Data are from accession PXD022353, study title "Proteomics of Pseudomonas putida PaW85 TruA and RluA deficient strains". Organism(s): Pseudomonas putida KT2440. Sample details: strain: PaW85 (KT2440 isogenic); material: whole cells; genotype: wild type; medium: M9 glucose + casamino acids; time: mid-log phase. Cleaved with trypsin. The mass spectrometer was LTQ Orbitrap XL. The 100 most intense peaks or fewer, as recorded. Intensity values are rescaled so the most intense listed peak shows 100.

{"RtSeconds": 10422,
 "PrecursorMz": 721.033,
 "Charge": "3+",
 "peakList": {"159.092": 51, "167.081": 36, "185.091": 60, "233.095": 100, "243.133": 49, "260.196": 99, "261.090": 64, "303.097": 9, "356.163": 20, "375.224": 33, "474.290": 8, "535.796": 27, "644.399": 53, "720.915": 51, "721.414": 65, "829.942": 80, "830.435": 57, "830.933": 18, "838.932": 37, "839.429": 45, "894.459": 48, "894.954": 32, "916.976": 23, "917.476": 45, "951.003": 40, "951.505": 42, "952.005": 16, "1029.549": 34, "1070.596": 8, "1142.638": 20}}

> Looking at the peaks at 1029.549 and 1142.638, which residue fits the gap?
Peak-to-peak difference 113.089; matches leucine or isoleucine (L/I), residue mass 113.084.

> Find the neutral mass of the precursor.
2160.077 Da, where the mass equals 3 times (m/z − 1.00728).

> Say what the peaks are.
a2 (233.095) | y2 (260.196) | y14 2+ (829.942) | b2 (261.090) | y6 (644.399) | int LE (243.133) | y15 2+ (894.459) | y16 2+ 13C (951.505) | y16 2+ (951.003) | y9 (1029.549) | y3 (375.224) | y15 2+ 13C (894.954) | b3-H2O (356.163) | y10 (1142.638) | y16 2+ 13C2 (952.005) | y4 (474.290)

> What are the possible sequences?
EMLEC(cam)DLKIEQQGLVDLK
Certainty: 0.99

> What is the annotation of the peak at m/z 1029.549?
mz=1029.549; ion=y9; description=the last 9 residues (EQQGLVDLK), charge 1+

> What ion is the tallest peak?
The peak at m/z 233.095 is a2: the first 2 residues (EM), charge 1+, minus CO.

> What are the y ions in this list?
y2, y3, y4, y6, y9, y10, y14, y15 and y16.

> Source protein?
Bacterioferritin (bfr-II, Q88NX1), residues 85 to 102.